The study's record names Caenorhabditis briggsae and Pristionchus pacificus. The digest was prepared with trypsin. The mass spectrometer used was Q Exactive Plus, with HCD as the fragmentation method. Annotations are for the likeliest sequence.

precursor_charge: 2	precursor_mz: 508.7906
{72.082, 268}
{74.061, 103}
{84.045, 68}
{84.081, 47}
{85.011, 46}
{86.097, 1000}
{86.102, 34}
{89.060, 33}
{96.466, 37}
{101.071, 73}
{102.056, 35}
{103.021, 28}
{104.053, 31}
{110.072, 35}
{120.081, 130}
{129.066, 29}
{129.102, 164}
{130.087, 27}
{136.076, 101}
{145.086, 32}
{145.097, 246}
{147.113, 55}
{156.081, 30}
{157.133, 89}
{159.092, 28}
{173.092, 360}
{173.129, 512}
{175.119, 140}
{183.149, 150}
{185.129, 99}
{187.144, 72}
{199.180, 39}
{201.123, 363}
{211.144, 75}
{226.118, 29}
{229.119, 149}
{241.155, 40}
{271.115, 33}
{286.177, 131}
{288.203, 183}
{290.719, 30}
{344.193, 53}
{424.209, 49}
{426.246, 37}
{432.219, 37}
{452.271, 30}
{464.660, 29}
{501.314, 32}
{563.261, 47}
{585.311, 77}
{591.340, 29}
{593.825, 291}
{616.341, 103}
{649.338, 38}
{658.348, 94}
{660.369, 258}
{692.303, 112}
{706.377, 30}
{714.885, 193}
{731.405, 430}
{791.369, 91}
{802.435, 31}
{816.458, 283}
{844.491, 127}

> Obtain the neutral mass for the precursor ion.
Taking the proton mass 1.00728 off the m/z and then multiplying by 2 gives 1015.567 Da.

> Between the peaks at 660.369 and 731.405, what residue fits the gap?
Subtraction gives 71.036, which matches the residue mass of alanine (A) (71.037).

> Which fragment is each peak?
175.12	y1
288.20	y2
660.37	y6
731.41	y7
844.49	y8
173.09	b2
286.18	b3
74.06	a1
145.10	a2
86.10	immonium L/I

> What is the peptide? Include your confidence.
TAIAGSIDLR [probable, 95%]

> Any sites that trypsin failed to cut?
Missed cleavages: none.